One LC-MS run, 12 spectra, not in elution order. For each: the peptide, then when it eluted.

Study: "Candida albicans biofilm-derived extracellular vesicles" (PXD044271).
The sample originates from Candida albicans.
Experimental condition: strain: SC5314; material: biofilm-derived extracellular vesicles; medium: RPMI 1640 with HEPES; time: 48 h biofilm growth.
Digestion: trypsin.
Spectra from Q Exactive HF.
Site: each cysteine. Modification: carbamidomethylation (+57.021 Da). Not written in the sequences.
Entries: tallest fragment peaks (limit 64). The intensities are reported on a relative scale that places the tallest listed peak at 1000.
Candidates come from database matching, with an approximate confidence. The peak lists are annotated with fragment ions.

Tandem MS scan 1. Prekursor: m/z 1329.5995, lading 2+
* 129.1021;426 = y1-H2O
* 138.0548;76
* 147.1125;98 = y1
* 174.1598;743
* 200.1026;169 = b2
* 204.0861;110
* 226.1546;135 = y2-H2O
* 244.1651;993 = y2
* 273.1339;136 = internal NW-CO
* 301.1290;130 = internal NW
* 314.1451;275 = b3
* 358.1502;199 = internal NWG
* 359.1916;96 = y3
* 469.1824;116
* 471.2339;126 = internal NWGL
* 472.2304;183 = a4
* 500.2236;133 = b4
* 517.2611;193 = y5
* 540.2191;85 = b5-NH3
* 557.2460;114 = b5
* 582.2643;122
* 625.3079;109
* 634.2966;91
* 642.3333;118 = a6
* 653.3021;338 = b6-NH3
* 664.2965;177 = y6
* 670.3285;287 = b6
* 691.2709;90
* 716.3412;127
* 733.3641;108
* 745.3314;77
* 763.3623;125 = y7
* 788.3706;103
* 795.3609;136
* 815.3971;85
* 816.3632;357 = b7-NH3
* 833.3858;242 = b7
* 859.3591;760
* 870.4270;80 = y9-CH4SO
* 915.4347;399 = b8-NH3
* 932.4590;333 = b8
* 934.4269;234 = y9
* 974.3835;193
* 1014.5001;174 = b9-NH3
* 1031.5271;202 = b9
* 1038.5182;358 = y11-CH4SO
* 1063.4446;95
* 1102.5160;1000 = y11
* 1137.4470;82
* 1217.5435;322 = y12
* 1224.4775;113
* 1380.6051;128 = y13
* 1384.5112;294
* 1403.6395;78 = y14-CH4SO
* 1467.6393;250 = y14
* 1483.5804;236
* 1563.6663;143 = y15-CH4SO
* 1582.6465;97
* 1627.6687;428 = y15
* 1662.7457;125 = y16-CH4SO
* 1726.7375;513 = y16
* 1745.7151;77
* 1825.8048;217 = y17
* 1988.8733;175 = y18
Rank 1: AQNWGLYVVCSYDPAGNVM[Oxidation]GTDPK
Probability correct: 99%
tR = 68.8 min

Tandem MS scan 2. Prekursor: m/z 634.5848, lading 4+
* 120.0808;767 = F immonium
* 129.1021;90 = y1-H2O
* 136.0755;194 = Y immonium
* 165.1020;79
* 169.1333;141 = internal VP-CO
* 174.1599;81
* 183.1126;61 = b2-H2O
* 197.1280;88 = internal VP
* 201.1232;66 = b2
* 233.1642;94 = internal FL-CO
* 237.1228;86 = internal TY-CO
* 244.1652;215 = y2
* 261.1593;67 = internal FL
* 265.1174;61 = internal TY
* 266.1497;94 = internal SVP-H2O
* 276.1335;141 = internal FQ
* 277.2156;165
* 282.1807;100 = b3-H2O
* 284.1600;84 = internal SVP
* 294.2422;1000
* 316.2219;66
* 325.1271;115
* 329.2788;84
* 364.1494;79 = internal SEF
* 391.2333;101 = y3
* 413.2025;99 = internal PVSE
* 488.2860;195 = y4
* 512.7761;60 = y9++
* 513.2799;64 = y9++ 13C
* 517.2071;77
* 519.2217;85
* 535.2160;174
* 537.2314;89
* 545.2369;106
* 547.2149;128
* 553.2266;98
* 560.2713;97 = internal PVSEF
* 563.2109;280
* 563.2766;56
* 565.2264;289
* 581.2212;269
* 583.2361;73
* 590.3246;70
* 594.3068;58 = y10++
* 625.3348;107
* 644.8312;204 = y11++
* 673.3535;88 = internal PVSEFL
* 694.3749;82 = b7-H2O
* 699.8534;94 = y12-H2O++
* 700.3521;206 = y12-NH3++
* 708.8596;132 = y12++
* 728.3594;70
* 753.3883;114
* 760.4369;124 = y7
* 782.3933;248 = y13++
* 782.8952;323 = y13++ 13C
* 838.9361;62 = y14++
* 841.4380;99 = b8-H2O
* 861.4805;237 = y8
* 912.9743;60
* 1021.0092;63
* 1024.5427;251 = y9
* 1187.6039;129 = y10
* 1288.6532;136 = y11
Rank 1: ISVPVSEFLFQTYYTSGKPFPK
Probability correct: 99%
tR = 72.3 min

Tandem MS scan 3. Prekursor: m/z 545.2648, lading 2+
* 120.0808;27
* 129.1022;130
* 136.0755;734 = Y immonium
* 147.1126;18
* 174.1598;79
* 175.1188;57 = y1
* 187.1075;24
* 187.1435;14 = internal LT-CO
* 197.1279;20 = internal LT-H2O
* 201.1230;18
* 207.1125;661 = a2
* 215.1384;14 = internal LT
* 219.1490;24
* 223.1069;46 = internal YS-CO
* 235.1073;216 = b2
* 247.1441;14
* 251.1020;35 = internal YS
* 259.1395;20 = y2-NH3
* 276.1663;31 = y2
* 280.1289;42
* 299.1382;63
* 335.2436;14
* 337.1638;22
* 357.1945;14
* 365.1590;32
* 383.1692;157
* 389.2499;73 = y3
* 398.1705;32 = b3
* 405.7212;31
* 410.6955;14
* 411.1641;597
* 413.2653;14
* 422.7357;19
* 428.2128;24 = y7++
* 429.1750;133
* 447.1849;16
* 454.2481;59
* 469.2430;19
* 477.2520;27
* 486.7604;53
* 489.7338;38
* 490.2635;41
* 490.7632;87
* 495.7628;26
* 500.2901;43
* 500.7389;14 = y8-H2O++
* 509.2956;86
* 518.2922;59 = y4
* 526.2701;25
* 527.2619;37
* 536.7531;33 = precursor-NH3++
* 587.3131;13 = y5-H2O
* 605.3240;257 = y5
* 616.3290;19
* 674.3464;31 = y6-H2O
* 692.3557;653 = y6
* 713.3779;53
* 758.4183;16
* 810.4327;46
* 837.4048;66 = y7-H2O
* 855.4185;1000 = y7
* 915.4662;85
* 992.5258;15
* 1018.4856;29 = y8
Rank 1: AYYSSELTR
Probability correct: 99%
tR = 39.2 min

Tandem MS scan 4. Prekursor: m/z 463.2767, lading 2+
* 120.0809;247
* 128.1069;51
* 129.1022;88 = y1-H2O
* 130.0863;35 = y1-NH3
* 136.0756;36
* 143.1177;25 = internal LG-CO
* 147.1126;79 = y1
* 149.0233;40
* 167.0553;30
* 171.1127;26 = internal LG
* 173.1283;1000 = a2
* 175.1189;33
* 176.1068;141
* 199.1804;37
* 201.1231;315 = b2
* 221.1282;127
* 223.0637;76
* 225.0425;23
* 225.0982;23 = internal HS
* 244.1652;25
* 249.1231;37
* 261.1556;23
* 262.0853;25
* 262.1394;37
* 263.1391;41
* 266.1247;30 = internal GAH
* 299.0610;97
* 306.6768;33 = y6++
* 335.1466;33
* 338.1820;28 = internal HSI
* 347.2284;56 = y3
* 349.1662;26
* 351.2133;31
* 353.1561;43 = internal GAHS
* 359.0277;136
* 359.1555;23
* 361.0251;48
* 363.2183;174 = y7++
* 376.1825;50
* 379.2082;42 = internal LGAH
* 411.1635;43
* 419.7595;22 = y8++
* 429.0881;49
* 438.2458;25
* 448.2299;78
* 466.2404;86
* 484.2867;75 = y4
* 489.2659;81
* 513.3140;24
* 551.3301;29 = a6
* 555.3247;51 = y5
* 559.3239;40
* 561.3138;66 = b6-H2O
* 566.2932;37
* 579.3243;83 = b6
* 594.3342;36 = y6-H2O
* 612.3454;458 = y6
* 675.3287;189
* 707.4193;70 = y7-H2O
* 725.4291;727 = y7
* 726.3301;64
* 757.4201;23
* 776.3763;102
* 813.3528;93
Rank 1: SILGAHSIK
Probability correct: 99%
tR = 33.9 min

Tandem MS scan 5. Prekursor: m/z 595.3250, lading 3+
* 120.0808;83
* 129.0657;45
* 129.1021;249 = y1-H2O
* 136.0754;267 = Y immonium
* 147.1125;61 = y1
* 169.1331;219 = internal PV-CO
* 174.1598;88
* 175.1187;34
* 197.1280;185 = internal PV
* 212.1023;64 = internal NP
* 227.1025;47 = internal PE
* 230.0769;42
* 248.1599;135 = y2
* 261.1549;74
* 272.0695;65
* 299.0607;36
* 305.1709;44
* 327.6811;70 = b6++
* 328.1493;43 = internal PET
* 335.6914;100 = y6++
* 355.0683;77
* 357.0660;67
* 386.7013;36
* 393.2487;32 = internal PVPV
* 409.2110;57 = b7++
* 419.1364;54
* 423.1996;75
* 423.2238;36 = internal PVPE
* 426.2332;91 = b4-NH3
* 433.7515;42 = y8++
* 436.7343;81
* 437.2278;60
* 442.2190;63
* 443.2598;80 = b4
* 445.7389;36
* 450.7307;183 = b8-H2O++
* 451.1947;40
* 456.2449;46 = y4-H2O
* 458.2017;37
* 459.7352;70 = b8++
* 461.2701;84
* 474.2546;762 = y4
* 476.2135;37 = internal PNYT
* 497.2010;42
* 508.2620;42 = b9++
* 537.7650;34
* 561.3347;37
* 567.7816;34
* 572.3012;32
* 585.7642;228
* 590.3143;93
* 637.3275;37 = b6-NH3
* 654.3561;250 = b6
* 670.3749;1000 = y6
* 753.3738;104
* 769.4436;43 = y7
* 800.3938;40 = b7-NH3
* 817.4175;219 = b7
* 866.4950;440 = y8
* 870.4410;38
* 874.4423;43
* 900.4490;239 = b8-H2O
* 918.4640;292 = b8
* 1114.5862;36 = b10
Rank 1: KSINPNYTPVPVPETK
Probability correct: 99%
tR = 43.2 min

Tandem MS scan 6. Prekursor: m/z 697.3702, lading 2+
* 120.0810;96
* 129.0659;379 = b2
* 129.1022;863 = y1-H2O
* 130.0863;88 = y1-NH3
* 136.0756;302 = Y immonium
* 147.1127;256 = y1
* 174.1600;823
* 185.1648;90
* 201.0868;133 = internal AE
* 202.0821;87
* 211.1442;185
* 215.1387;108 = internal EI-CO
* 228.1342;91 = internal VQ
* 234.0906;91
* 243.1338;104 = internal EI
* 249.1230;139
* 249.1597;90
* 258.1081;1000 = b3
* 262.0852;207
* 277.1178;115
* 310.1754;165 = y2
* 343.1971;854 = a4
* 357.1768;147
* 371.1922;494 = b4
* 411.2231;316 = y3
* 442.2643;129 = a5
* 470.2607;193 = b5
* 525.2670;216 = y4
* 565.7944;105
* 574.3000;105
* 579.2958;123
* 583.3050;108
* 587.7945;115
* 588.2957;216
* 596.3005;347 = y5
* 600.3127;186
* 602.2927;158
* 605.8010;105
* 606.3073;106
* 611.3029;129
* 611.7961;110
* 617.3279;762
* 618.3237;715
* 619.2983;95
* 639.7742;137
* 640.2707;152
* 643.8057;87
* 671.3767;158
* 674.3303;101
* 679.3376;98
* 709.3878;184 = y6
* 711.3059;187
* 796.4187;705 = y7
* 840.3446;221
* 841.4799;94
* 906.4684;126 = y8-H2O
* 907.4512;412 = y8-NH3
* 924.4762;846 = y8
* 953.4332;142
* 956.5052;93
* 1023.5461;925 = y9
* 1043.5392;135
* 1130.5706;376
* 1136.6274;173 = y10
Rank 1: GAEIVQSLANTYK
Probability correct: 99%
tR = 53.8 min

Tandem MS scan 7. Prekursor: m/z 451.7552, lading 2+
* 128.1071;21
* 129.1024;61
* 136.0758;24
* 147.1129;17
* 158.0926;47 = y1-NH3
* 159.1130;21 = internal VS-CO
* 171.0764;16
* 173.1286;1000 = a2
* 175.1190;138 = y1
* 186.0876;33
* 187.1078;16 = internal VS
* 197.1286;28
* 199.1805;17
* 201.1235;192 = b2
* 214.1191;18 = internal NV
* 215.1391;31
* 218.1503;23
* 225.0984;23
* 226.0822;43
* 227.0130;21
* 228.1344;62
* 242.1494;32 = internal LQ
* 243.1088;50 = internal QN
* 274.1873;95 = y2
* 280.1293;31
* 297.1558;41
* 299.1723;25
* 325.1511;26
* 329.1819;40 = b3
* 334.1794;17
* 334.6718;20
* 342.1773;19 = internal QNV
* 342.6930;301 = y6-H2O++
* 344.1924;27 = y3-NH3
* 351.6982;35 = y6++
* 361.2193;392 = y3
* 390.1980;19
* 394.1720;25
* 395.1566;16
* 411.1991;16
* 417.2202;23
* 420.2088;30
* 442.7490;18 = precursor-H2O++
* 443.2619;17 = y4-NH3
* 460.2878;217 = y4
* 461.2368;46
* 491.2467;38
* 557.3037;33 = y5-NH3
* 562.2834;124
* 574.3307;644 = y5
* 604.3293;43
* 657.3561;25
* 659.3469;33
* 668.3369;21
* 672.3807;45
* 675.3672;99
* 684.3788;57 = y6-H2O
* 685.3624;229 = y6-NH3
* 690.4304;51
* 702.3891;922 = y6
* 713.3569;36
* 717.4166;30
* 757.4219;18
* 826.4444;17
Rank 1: SLQNVSVR
Probability correct: 99%
tR = 34.2 min

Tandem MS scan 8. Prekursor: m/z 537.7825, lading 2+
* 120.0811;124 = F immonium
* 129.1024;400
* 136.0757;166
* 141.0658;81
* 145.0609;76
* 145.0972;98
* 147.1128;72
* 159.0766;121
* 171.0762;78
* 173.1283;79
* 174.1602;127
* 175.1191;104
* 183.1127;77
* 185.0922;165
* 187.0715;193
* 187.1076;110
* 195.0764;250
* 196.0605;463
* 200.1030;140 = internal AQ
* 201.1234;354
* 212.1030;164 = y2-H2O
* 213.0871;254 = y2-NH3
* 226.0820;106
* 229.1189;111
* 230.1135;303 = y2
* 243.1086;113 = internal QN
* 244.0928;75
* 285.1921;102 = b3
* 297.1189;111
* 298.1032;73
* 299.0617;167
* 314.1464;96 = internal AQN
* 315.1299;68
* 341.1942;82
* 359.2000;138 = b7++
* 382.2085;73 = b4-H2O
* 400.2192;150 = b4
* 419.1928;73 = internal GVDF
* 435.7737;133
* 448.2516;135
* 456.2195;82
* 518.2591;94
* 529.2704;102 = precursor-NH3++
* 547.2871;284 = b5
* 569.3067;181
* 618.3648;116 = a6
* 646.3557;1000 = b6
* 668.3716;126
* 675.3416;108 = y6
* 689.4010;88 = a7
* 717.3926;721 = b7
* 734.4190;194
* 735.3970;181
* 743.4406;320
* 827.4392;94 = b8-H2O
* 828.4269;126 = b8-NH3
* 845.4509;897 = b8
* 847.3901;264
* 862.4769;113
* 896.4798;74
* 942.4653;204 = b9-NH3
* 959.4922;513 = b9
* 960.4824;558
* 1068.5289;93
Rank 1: KGVDFVAQNP
Probability correct: 99%
Likely also present: GEVTASGDDLVIDGHK, 3+, precursor 538.27. Ions: 147.1128 = y1 | 187.0715 = b2 | 341.1942 = y3 | 456.2195 = y4 | 569.3067 = y5 | 668.3716 = y6 | 896.4798 = y8 | 1068.5289 = y10
tR = 42.6 min

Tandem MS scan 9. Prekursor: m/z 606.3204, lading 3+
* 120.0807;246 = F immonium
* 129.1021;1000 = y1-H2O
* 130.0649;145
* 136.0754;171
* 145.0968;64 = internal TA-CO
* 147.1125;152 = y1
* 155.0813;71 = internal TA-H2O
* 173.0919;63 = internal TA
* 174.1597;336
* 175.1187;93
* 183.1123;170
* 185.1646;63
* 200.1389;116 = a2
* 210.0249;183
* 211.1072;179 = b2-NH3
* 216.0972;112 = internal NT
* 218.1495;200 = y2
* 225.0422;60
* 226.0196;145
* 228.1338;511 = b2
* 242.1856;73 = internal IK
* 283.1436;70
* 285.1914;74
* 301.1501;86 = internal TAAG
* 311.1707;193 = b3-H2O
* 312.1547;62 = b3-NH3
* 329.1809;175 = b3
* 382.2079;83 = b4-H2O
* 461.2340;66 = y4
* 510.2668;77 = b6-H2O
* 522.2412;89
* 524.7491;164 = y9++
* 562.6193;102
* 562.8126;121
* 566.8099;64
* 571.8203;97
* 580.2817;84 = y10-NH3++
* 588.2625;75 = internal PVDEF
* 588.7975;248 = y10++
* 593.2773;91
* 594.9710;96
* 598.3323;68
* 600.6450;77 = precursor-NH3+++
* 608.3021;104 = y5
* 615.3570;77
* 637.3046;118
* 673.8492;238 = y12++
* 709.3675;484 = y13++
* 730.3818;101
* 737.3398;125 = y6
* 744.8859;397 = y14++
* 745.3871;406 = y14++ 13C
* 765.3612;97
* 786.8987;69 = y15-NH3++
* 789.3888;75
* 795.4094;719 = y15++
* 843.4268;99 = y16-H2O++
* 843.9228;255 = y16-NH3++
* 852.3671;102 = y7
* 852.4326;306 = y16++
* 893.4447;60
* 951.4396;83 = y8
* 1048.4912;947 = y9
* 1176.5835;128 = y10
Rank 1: LNTAAGIKPVDEFNEAK
Probability correct: 99%
tR = 45.6 min

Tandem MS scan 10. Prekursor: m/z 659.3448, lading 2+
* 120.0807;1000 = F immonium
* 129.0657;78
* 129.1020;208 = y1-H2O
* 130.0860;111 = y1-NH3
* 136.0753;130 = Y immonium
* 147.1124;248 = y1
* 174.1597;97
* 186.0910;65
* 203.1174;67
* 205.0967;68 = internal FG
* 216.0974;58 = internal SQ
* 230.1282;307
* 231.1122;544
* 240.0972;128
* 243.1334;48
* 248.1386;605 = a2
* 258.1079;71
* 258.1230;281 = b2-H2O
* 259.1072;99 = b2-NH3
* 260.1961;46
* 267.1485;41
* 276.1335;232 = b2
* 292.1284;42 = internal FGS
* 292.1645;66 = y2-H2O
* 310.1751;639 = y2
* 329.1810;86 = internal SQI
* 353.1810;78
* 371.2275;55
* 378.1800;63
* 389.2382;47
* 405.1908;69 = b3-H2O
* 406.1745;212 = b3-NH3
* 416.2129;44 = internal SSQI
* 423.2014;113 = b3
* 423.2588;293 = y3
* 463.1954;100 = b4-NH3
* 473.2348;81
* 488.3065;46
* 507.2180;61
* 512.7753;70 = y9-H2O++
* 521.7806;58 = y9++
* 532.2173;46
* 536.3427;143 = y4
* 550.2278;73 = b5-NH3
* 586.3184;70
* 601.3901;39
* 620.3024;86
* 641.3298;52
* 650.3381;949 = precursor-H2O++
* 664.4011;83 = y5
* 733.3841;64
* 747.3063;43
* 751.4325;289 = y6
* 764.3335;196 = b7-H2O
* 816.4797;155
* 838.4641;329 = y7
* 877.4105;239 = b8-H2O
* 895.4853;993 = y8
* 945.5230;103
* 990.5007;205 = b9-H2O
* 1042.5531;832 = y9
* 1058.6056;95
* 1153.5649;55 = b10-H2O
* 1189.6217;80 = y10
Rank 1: QFFGSSQIIYK
Probability correct: 99%
tR = 54.7 min

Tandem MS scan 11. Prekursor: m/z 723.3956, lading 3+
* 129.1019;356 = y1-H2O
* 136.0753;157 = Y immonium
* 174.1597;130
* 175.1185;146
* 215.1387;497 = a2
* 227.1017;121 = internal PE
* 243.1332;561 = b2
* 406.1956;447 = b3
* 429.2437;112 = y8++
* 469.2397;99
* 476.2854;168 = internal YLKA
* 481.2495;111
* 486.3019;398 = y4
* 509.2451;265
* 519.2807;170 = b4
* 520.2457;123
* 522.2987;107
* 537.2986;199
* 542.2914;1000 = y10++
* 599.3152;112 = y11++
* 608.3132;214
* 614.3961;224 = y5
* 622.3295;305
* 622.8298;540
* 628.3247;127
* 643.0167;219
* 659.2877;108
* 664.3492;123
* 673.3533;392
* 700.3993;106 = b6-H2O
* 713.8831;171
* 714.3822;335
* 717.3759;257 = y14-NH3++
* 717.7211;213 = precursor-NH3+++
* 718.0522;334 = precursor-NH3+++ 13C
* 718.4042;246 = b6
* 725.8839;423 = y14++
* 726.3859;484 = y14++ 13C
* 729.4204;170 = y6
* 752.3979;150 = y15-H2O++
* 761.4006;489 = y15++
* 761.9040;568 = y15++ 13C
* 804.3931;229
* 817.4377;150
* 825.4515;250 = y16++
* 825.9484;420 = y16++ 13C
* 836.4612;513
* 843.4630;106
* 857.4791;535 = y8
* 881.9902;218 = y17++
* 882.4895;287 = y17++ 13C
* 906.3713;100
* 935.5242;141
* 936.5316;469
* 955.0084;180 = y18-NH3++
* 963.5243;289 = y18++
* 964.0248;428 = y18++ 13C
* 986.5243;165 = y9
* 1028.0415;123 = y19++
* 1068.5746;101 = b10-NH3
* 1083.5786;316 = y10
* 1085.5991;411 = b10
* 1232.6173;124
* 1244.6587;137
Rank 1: IEYLKAPVGNPEGADKPNKK
Probability correct: 99%
tR = 36.0 min

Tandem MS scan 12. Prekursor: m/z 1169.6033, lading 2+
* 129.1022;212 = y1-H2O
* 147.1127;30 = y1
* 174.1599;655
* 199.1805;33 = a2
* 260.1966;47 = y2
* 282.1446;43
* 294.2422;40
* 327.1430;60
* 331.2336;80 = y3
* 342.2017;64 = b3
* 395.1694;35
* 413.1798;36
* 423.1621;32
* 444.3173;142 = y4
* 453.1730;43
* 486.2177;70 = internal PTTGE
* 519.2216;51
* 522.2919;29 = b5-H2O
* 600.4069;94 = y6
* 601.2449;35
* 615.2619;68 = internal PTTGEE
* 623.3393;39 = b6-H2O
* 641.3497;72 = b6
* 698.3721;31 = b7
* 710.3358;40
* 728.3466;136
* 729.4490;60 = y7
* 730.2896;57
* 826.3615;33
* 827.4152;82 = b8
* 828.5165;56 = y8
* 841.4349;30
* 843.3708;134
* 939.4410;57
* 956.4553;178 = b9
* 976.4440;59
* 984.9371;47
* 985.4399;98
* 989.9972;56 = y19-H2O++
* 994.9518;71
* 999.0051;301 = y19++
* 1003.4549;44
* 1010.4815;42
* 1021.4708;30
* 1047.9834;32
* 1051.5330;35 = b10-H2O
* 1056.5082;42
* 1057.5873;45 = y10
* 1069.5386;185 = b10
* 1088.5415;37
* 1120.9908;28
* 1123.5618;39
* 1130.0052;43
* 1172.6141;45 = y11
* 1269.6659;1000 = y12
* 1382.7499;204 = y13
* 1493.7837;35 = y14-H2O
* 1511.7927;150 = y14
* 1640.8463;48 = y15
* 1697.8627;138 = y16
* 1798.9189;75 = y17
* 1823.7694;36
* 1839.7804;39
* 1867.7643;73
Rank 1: ILDPTTGEELPDNDVEGVLAIK
Probability correct: 99%
tR = 75.3 min